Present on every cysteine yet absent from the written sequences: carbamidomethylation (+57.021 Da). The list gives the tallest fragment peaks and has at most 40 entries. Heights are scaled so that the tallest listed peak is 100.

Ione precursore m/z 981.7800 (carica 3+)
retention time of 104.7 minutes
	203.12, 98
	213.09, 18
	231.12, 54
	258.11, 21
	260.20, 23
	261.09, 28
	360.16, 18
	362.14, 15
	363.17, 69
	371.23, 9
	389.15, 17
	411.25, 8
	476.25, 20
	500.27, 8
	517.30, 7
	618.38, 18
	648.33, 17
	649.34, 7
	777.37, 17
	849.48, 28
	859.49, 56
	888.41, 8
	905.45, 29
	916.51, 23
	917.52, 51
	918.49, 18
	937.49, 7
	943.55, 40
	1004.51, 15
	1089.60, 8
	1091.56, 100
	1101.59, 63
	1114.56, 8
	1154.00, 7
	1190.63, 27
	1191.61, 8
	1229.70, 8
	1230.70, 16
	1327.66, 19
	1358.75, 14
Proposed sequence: VMETSAQSSGDHQEQHVSVQEMQELK picked at isotope +1 (highly likely)
Formula: C119H192N36O47S2; Bonds covered: 11 of 25; Precursor neutral mass: 2942.318 Da (M+1 peak); Order not shown by the fragments: V1-M2, T4-Q15, Q23-E24, L25-K26
Fragment ions: {"y2 +LK": 260.20, "y4 +QE": 517.30, "y5 +M": 648.33, "y6 +E": 777.37, "y7 +Q": 905.45, "y8 +V": 1004.51, "y9 +S": 1091.56, "y10 +V": 1190.63, "y11 +H": 1327.66, "b2 +VM": 231.12, "b3 +E": 360.16, "y3-H2O": 371.23, "y4-NH3": 500.27, "y7-NH3": 888.41, "y20-NH3^2+": 1154.00, "a2": 203.12, "internal QE": 258.11, "internal ME": 261.09, "internal MET": 362.14, "internal QEM": 389.15}

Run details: The biological material was derived from Homo sapiens. The sample: material: eutopic endometrial stromal cells; method: SILAC spike-in standard, Q Exactive LC-MS/MS. Digest: trypsin. Fragmented using HCD.